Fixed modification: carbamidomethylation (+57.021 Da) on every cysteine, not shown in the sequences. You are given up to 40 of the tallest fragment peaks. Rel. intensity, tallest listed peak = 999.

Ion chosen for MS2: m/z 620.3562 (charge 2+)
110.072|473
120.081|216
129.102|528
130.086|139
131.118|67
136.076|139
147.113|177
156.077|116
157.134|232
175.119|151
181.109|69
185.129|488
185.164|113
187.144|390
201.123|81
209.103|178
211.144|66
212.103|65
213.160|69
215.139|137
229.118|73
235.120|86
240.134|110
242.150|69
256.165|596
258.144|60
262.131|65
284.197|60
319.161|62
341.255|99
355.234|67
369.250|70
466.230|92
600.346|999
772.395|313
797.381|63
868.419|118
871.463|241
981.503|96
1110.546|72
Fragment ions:
y1: 175.119
y6: 600.346
y8: 772.395
y9: 871.463
b2: 185.129
b3: 256.165
b4: 369.250
a2: 157.134
a4: 341.255
int(LV-28): 185.164
int(LV): 213.160
int(AAV): 242.150
int(ALV): 284.197
int(AALV): 355.234
Candidate sequences: {"LAALVGDPSAAVR": "99%"}
Mods: none
Calculated mass: 1238.6983 Da
Bond coverage: 6 of 12
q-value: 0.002
Neutral mass: 1238.698 Da
Residues the ladder does not order: L1-A2, G6-D7, P8-V12

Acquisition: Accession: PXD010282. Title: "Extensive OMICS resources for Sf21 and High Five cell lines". The study covers Spodoptera frugiperda and Trichoplusia ni. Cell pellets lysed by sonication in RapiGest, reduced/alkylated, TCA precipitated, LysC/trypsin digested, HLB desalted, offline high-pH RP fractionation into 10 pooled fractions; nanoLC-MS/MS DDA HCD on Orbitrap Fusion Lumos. The sample: strain: Sf21; material: cells; extract: tryptic peptides, high pH reversed-phase prefractionated; method: MaxQuant Andromeda peak list, HCD FTMS. Digested with trypsin. Charge deconvolution was applied to those fragments whose charge was readable.